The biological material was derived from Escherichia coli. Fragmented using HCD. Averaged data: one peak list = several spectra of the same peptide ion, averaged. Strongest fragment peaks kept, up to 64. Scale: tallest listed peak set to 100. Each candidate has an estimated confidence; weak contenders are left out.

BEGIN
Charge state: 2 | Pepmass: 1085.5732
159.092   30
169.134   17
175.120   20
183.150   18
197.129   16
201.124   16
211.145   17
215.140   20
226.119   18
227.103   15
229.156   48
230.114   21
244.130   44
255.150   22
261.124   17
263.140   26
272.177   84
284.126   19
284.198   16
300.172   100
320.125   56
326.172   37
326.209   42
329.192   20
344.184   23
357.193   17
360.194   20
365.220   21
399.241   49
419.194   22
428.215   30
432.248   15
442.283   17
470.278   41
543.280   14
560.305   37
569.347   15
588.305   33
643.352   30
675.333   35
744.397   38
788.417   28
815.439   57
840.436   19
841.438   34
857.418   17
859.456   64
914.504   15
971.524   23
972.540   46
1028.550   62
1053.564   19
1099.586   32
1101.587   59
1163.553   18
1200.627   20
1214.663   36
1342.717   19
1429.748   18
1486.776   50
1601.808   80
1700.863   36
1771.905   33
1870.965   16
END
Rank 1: WLVAVDGSQIEIALDQGEVK, 0.99
Mods: none | Formula: C97H156N24O32 | Monoisotopic mass: 2169.1317 Da | Explained intensity: 52% | Bond coverage: 15 of 19 | Protein match: Inorganic triphosphatase (ygiF, P30871) | Location: 129-148 | Species: Escherichia coli
Matched peaks:
y4: 432.25
y5 +Q: 560.31
y6 +D: 675.33
y7 +L: 788.42
y8 +A: 859.46
y9 +I: 972.54
y10 +E: 1101.59
y11 +I: 1214.66
y12 +Q: 1342.72
y13 +S: 1429.75
y14 +G: 1486.78
y15 +D: 1601.81
y16 +V: 1700.86
y17 +A: 1771.91
b2 +WL: 300.17
b3 +V: 399.24
b4 +A: 470.28
b5 +V: 569.35
y2-NH3: 229.16
y5-NH3: 543.28
y8-H2O: 841.44
a2: 272.18
a4: 442.28
int LVA: 284.20
int ALDQ: 428.22
imm W: 159.09